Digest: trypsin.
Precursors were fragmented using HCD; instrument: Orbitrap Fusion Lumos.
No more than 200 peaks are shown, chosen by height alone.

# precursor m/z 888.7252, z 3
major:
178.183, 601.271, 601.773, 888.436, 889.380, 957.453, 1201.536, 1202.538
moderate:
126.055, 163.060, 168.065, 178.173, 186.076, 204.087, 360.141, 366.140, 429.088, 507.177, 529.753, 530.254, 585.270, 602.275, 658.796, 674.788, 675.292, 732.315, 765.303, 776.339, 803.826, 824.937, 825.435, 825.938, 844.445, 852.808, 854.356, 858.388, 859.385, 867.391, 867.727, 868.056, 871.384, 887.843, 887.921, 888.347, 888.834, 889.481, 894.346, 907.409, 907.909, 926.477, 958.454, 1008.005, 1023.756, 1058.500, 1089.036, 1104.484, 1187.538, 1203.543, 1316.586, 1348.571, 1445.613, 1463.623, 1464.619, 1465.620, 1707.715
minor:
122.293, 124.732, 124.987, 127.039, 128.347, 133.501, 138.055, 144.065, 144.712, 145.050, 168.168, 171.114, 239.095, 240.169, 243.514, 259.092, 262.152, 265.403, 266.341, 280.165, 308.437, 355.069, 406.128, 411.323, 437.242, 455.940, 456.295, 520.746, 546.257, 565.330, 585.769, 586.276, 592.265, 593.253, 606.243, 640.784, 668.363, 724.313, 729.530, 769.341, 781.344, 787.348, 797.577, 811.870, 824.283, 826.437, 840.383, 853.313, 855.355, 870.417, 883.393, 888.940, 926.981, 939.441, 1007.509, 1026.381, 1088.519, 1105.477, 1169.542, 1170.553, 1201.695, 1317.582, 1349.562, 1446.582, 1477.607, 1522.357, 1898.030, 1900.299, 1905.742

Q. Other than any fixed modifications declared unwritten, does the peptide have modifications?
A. Yes, list oxidation on M14.

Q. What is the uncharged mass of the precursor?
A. It is 2663.154 Da, since (m/z − 1.00728) × 3 gives that value.

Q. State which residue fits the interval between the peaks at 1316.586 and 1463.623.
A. The peaks are 147.037 apart, matching methionine (M) with oxidation with residue mass 147.035.

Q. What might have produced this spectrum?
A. PTVDDTSAAVTEEM[+15.9949]PPLEGDDDTSR [very high, 99%]

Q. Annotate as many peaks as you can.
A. 601.271 = y11++, 1201.536 = y11, 601.773 = y11++ 13C, 1202.538 = y11 13C, 957.453 = b10, 1463.623 = b14, 867.391 = p-CH4SO+++, 507.177 = int(TEEM[+15.9949]), 1464.619 = b14 13C, 1104.484 = y10, 858.388 = b9, 867.727 = p-CH4SO+++ 13C, 602.275 = y11++ 13C2, 958.454 = b10 13C, 765.303 = y7, 1445.613 = b14-H2O, 803.826 = y14++, 1348.571 = y12, 674.788 = y12++, 868.056 = p-CH4SO+++ 13C2, 1203.543 = y11 13C2, 1058.500 = b11, 1316.586 = b13, 894.346 = y8, 854.356 = y15++, 1465.620 = b14 13C2, 360.141 = int(TEE), 1707.715 = y15, 675.292 = y12++ 13C, 1187.538 = b12, 859.385 = b9 13C, 406.128 = int(EEM[+15.9949]), 1170.553 = b12-H2O 13C, 1317.582 = b13 13C, 1477.607 = y13, 939.441 = b10-H2O, 787.348 = b8, 280.165 = b3-H2O, 1169.542 = b12-H2O, 769.341 = b8-H2O, 593.253 = y5, 437.242 = int(PPLE), 592.265 = y11-H2O++, 259.092 = int(EE), 262.152 = y2, 171.114 = a2

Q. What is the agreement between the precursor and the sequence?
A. The error is +5.5 ppm, given a calculated m/z of 888.7203.

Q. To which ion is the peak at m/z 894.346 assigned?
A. The signal at m/z 894.346 is annotated y8: the last 8 residues (EGDDDTSR), charge 1+.

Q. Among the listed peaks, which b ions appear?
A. b8, b9, b10, b11, b12, b13 and b14.

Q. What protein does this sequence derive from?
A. Heat shock protein HSP 90-alpha (Hsp90aa1, P07901, Mus musculus), residues 704 to 728.